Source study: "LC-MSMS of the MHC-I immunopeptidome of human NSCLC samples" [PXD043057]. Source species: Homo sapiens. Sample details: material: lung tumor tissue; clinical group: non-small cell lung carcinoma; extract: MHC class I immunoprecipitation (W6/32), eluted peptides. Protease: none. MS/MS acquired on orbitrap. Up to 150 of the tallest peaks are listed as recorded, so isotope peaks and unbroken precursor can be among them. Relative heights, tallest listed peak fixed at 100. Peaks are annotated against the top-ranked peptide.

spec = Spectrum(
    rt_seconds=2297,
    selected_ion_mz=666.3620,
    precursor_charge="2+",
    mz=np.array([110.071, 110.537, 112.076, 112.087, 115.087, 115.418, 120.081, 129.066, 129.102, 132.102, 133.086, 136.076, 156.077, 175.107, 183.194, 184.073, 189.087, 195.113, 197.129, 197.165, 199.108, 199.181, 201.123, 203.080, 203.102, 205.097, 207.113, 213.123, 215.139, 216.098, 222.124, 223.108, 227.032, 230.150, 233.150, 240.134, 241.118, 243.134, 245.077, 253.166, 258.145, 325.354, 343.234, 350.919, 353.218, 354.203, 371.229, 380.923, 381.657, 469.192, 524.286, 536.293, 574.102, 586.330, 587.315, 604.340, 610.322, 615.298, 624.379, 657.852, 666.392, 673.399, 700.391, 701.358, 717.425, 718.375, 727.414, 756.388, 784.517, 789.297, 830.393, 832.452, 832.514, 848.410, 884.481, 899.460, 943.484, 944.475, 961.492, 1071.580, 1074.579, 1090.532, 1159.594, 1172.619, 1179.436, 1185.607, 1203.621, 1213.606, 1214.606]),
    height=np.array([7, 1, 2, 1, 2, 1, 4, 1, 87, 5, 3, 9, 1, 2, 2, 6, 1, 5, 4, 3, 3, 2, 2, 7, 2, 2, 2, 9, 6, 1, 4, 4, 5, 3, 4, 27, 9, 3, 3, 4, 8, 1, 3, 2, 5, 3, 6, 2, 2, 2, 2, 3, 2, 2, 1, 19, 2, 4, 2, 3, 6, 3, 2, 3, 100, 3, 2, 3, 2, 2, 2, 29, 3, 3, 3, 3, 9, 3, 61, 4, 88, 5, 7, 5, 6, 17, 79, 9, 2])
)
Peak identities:
y1 +L 132.102
y2 +T 233.150
y5 +RNT 604.340
y6 +I 717.425
y7 +D 832.452
y8 +E 961.492
y9 +I 1074.579
y10 +E 1203.621
b2 +KE 258.145
b3 +I 371.229
b5 +ED 615.298
b7 +IR 884.481
y2-H2O 215.139
y5-H2O 586.330
y5-NH3 587.315
y8-H2O 943.484
y8-NH3 944.475
y10-H2O 1185.607
b2-H2O 240.134
b2-NH3 241.118
b3-H2O 353.218
b3-NH3 354.203
a2 230.150
a3 343.234
precursor-NH3 2+ 657.852
internal TT-CO 175.107
internal TT 203.102
internal NT 216.098
internal EI 243.134
internal ED 245.077
imm(R-NH3) 112.087
Peptide: KEIEDIRNTTL
Reliability: 99%
Other candidates: nothing close
Chemical formula: C56H98N16O21 | Calculated mass: 1330.7092 Da | Precursor error: +0.2 ppm | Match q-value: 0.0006 | Taxon: Homo sapiens | Measured neutral mass: 1330.709 Da | Order not shown by the fragments: N8-T9